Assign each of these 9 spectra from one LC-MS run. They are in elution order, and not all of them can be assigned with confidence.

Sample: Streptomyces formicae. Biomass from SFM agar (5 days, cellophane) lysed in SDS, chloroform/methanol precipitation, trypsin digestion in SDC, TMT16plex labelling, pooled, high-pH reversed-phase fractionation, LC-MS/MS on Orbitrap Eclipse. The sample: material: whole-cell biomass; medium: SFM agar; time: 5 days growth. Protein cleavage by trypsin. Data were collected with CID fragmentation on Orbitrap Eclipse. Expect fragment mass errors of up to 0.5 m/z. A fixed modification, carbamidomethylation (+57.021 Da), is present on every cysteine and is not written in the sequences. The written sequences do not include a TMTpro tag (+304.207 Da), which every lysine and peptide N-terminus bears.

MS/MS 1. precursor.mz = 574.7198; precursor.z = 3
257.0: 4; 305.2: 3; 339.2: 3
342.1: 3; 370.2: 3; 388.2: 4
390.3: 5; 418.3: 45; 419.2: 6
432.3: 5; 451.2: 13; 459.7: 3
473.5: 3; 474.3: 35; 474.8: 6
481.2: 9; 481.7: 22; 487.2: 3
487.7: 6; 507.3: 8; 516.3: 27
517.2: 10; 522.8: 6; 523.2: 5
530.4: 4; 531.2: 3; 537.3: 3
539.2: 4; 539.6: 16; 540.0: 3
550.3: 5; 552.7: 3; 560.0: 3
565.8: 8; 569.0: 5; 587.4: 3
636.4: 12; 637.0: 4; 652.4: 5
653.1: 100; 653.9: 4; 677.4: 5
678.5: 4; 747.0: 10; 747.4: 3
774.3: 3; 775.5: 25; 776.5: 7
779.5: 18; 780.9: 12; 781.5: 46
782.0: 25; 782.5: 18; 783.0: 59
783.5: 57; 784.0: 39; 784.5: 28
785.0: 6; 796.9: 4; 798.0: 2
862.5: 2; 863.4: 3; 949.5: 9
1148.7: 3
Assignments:
653.1,y(6)++
418.3,b(1)
474.3,b(3)++
775.5,y(4)
451.2,y(1)
636.4,b(6)++
776.5,y(4) isotope
419.2,b(1) isotope
522.8,b(4)++
390.3,a(1)
550.3,y(2)
388.2,y(4)++
Leading candidate: LPKPQVK, 0.99

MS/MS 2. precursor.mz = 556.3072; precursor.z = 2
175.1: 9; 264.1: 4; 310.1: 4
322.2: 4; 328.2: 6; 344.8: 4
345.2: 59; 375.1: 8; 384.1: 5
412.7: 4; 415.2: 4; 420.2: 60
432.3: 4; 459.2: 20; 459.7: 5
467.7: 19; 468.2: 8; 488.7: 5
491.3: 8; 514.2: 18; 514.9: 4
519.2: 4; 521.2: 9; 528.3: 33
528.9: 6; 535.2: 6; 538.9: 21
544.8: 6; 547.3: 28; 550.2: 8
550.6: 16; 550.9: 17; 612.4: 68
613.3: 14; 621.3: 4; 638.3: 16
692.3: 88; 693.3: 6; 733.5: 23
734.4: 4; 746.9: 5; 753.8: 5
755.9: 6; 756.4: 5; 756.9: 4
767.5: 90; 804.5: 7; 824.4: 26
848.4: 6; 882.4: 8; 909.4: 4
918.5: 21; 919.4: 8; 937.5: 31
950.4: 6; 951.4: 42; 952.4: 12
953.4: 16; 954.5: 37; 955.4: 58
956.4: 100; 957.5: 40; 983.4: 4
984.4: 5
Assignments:
767.5,b(4)
692.3,y(6)
420.2,b(1)
345.2,y(3)
937.5,b(6)
547.3,prec-H2O++
824.4,b(5)
638.3,b(3)
175.1,y(1)
491.3,b(2)
693.3,y(6) isotope
328.2,y(3)-NH3
909.4,a(6)
621.3,y(5)
Leading candidate: DAFEGLR, 0.99

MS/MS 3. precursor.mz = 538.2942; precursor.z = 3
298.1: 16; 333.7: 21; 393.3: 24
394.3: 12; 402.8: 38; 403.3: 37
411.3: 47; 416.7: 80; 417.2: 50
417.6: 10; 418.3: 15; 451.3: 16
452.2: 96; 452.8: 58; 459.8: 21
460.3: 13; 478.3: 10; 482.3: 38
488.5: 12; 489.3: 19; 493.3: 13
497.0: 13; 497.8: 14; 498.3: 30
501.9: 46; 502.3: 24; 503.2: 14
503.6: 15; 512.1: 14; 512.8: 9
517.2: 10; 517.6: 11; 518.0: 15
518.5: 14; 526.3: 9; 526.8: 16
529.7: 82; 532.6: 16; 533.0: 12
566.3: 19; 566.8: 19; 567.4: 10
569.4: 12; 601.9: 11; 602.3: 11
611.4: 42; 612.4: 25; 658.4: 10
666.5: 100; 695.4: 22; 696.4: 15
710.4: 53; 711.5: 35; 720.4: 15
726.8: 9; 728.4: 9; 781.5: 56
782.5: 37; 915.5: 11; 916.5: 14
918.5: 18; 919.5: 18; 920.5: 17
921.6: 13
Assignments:
452.2,b(5)++ or b(1)
416.7,b(4)++
781.5,y(7)
710.4,y(6)
411.3,y(3)
501.9,b(6)++
611.4,y(5)
482.3,y(4)
695.4,b(3)
459.8,y(8)++
566.3,b(7)++
918.5,y(8)
532.6,prec-H2O+++
601.9,b(8)++
Leading candidate: FGWHAVEAVHR, 0.99

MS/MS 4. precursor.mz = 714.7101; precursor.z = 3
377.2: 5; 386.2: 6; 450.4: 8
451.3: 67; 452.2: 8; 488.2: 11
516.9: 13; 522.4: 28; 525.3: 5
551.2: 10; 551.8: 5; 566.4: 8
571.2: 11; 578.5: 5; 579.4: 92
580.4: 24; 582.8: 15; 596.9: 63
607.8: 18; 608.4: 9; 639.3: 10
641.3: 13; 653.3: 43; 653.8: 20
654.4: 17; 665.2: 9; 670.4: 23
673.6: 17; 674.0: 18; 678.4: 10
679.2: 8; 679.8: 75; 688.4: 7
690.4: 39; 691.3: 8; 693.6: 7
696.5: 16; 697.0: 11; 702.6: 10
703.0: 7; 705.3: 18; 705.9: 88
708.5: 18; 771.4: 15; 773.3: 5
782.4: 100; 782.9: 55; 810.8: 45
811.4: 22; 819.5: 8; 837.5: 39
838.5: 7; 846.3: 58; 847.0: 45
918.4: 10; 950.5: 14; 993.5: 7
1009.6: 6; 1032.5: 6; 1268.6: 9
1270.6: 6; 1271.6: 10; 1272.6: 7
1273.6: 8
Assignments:
782.4,b(11)++
579.4,y(3)
451.3,y(1)
596.9,b(8)++
846.3,b(13)++
810.8,b(12)++
653.3,b(9)++
837.5,y(5)
690.4,y(4)-H2O
522.4,y(2)
580.4,y(3) isotope
670.4,b(3)
708.5,y(4)
771.4,b(4)
950.5,y(6)
516.9,b(7)++
488.2,b(6)++
571.2,b(2)
918.4,b(5)
452.2,y(1) isotope
691.3,y(4)-H2O isotope
819.5,y(5)-H2O
838.5,y(5) isotope
386.2,b(4)++
1032.5,b(7)
773.3,b(11)-H2O++
Leading candidate: EHVTFGGCLEEGAK, 0.99

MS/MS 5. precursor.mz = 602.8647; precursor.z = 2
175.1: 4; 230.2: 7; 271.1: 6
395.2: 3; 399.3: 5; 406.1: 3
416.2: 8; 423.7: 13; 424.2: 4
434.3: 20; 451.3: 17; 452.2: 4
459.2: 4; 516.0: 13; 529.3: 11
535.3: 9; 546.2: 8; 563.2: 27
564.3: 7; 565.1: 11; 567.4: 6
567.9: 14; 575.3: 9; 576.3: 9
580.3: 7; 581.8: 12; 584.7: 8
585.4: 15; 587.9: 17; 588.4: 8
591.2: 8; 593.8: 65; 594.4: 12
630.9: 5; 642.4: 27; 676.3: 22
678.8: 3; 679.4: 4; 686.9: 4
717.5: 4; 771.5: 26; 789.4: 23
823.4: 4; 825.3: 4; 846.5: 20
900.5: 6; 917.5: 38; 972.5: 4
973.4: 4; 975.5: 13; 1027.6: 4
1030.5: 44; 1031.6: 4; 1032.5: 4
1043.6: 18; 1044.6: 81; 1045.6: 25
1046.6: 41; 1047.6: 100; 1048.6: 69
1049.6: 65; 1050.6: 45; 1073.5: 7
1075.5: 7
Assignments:
593.8,prec-H2O++
1030.5,b(7)
917.5,b(6)
563.2,b(2)
642.4,y(6)
771.5,y(7)
789.4,b(4)
676.3,b(3)
846.5,b(5)
434.3,b(1)
529.3,y(5)
535.3,a(2)
416.2,y(4)
564.3,b(2) isotope
271.1,y(2)-NH3
900.5,b(6)-NH3
399.3,y(4)-NH3
1031.6,b(7) isotope
175.1,y(1)
406.1,a(1)
Leading candidate: EEILGALR, 0.50; or EELLGAIR, 0.50
These differ only by I and L, which have the same mass.

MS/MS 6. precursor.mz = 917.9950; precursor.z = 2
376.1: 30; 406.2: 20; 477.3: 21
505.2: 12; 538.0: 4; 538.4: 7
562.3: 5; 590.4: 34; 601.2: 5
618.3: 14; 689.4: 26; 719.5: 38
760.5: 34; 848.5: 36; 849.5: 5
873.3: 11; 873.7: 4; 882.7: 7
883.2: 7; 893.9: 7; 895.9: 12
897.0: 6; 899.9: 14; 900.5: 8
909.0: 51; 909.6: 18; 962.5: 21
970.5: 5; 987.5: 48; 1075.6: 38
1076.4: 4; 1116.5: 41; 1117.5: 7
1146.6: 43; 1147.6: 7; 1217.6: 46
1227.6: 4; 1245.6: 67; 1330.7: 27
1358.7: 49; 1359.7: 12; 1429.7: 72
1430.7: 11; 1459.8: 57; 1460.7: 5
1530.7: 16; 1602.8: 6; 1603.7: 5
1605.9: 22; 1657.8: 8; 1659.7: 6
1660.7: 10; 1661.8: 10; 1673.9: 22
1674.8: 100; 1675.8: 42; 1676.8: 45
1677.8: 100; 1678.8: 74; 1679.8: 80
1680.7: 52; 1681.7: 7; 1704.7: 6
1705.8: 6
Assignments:
1429.7,y(14)
1245.6,y(12)
1459.8,b(11)
909.0,prec-H2O++
1358.7,y(13)
987.5,y(10)
1217.6,b(9)
1146.6,b(8)
1116.5,y(11)
719.5,b(4)
1075.6,b(7)
848.5,b(5)
760.5,y(8)
590.4,b(3)
376.1,y(4)
1330.7,b(10)
689.4,y(7)
477.3,b(2)
962.5,b(6)
406.2,b(1)
618.3,y(6)
505.2,y(5)
1359.7,y(13) isotope
873.3,y(9)
1430.7,y(14) isotope
1661.8,b(14) isotope
1660.7,b(14)
1117.5,y(11) isotope
1147.6,b(8) isotope
1460.7,b(11) isotope
970.5,y(10)-NH3
849.5,b(5) isotope
601.2,y(6)-NH3
562.3,a(3)
1227.6,y(12)-H2O
1076.4,b(7) isotope
Leading candidate: TALEENLAALEGGSR, 0.99

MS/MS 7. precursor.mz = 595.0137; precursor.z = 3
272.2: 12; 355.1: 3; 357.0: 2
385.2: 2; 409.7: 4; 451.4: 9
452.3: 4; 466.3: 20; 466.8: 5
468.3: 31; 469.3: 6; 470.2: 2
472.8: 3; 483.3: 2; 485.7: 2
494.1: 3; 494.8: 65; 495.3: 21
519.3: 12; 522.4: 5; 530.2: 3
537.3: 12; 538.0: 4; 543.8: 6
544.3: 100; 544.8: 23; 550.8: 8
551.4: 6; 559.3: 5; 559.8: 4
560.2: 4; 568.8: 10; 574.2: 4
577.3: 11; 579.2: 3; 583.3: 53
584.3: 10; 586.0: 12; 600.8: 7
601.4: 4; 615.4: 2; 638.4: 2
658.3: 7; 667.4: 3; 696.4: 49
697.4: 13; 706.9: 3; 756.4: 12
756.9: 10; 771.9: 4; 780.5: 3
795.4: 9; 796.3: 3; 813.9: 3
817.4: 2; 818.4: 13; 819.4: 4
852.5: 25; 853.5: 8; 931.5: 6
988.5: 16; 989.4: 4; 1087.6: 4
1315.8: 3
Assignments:
544.3,b(8)++
494.8,b(7)++
583.3,y(5)
696.4,y(6)
468.3,y(4)
852.5,y(8)
466.3,b(6)++
988.5,b(7)
818.4,b(5)
697.4,y(6) isotope
519.3,b(2)
272.2,y(2)
756.4,b(12)++
795.4,y(7)
853.5,y(8) isotope
658.3,b(10)++
931.5,b(6)
469.3,y(4) isotope
1087.6,b(8)
989.4,b(7) isotope
819.4,b(5) isotope
706.9,b(11)++
1315.8,b(10)
796.3,y(7) isotope
483.3,y(9)++
485.7,b(7)-H2O++
Leading candidate: TLPSDIGVIDPVPR, 0.99

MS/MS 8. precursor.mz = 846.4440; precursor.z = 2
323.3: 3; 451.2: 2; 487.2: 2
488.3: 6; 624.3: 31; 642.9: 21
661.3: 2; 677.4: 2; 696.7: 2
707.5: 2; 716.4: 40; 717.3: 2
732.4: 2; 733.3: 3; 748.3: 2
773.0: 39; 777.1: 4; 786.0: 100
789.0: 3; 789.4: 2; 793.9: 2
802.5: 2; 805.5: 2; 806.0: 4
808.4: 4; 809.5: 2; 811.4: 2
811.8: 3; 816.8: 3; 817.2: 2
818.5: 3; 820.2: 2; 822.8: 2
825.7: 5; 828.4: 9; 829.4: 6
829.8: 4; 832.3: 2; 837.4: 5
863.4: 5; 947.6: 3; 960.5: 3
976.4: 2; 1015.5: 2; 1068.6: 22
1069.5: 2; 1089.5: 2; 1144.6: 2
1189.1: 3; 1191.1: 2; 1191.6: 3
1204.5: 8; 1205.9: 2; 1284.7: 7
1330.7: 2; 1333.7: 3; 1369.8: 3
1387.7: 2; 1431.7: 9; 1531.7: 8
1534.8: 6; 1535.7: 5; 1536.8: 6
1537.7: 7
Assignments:
716.4,y(6)
1204.5,b(9)
488.3,y(4)
837.4,prec-H2O++
863.4,b(6)
1333.7,b(10)
1144.6,y(10)
717.3,y(6) isotope
811.4,y(7)-H2O
677.4,b(4)
1330.7,y(12)
976.4,b(7)
1015.5,y(9)
1089.5,b(8)
748.3,b(5)
Leading candidate: GGEEADLLDELAR, 0.90

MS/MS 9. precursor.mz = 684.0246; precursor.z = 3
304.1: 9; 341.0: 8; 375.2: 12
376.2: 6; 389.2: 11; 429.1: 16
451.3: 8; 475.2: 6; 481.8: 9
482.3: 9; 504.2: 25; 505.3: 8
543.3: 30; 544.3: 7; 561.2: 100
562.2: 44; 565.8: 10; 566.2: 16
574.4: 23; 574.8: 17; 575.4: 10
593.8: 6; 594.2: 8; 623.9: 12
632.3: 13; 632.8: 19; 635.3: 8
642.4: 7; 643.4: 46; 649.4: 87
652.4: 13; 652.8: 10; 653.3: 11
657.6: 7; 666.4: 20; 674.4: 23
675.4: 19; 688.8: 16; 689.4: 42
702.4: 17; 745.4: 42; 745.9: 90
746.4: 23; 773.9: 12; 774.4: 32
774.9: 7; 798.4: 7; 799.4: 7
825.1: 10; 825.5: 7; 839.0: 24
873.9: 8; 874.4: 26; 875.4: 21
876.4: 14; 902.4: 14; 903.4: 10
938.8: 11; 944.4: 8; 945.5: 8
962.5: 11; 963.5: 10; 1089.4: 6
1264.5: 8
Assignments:
561.2,y(5)
745.9,b(10)++
562.2,y(5) isotope
774.4,b(11)++
874.4,b(13)++
504.2,y(4)
674.4,y(6)
574.4,b(3)
632.8,b(8)++
574.8,b(7)++
688.8,b(9)++
902.4,y(8)
375.2,y(3)
962.5,b(6)
903.4,y(8) isotope
565.8,b(7)-H2O++
304.1,y(2)
505.3,y(4) isotope
944.4,b(6)-H2O
475.2,b(2)
Leading candidate: AVVDWSWDLLGEAER, 0.99